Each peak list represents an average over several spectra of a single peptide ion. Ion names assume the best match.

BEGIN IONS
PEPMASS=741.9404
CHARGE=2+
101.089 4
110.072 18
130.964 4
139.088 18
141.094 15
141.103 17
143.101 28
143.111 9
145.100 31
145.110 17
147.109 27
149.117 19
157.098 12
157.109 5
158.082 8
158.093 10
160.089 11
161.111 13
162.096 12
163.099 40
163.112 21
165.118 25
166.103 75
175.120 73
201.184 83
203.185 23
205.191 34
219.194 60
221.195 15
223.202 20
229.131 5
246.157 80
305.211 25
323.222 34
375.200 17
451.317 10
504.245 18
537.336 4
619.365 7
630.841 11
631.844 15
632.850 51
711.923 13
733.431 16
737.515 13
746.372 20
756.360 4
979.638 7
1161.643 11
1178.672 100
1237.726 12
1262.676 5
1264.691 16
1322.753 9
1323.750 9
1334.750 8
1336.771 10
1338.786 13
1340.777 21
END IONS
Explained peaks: 175.120 y(1); 246.157 y(2); 375.200 y(3); 504.245 y(4); 746.372 y(6); 737.515 b(1); 979.638 b(3); 1237.726 b(5); 619.365 b(5)++; 157.109 y(1)-H2O; 158.093 y(1)-NH3; 229.131 y(2)-NH3; 733.431 parent-NH3++; 305.211 cleaved tag
Suggested sequence: [iTRAQ8plex]-K[iTRAQ8plex]LEEEAR
Probability correct: 99%
Modified residues: an iTRAQ 8-plex tag on the N-terminus and an iTRAQ 8-plex tag on K1 | Calculated mass: 1481.8663 Da | Bond coverage: 5 of 6 | Organism: Escherichia coli | Order not shown by the fragments: L2-E3

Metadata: The sample is from Escherichia coli. These are HCD spectra.